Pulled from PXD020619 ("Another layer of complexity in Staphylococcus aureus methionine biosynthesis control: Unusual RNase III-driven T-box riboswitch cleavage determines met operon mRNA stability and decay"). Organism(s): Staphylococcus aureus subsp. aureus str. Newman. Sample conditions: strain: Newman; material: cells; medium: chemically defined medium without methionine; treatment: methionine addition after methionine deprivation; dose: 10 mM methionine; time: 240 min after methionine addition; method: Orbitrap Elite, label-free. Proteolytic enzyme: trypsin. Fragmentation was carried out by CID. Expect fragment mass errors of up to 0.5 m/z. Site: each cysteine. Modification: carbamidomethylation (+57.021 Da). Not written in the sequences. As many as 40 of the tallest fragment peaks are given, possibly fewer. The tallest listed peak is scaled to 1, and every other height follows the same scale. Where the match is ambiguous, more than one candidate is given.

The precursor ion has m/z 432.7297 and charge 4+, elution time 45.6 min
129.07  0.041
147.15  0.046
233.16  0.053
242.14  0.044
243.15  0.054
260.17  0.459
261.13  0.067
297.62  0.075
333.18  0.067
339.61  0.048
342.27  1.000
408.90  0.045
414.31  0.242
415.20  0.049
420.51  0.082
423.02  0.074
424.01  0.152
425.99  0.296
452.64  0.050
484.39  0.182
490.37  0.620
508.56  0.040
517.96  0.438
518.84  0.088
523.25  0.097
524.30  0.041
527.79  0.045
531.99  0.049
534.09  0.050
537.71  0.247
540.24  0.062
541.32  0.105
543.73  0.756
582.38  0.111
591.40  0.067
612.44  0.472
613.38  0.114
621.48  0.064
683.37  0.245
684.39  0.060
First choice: VCLDHMKPDKPFIK [likely] or NKRITDEAYETFLK [unlikely]
Assigned peaks, taking the likeliest candidate: 129.07 (y1-H2O) | 147.15 (y1) | 260.17 (y2 or b2) | 423.02 (y7 2+) | 484.39 (y12-H2O 3+ or b12-H2O 3+) | 490.37 (b12 3+ or y12 3+) | 543.73 (y13 3+)